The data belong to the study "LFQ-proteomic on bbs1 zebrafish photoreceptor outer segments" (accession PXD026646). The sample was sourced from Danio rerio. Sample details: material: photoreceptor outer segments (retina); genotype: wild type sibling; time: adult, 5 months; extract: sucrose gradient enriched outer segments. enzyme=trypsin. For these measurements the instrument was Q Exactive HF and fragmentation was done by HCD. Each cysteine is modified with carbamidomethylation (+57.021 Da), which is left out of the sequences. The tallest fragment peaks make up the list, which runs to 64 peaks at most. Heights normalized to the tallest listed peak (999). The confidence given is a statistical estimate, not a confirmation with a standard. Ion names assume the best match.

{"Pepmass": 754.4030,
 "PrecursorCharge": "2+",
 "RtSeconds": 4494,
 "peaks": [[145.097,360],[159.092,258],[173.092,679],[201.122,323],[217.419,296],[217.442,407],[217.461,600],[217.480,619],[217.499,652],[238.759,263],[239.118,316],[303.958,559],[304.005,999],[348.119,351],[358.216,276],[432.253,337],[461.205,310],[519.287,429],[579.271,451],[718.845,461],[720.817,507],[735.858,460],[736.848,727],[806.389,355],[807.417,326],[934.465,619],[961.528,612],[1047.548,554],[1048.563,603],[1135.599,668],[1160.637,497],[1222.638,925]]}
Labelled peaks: 1222.638 y12, 173.092 b2, 1135.599 y11, 961.528 y9, 1048.563 y10, 519.287 y5, 145.097 a2, 432.253 y4
ID: TALSSSTDLLSLSGR
Reliability: 99%
Could also be: none
Calculated mass: 1506.7890 Da | Precursor error: +1.7 ppm | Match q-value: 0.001 | Protein: Isoleucine--tRNA ligase, cytoplasmic (iars1, A0A8N7UZX0) | Observed mass: 1506.791 Da